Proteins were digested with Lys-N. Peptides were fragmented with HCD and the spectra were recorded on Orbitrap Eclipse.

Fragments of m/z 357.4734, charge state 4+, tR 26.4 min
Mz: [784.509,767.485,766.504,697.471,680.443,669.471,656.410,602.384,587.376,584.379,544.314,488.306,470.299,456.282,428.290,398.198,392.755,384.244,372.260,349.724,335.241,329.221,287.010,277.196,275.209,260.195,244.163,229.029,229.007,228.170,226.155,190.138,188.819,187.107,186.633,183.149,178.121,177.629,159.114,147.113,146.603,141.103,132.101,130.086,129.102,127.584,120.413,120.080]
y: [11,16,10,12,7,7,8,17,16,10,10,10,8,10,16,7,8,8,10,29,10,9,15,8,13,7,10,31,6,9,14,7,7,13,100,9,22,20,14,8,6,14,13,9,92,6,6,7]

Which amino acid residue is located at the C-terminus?
Lysine [K].

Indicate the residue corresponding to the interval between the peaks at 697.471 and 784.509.
gap=87.038; residue=serine (S); residue mass=87.032

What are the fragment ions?
y1 +K at 147.113 | y2 +K at 275.209 | y3 +P at 372.260 | y3^2 at 186.633 | y5 +GD at 544.314 | b6 at 697.471 | b7 +S at 784.509 | b7^2 at 392.755 | y1-H2O at 129.102 | y1-NH3 at 130.086 | y3-NH3^2 at 178.121 | b6-NH3 at 680.443 | b7-H2O at 766.504 | b7-NH3 at 767.485 | b7-NH3^2 at 384.244

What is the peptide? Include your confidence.
KLRSIVSVGDPKK [99%]

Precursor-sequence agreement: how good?
m/z calculated: 357.4740. Resulting error: -1.6 ppm.

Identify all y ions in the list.
y1, y2, y3 and y5.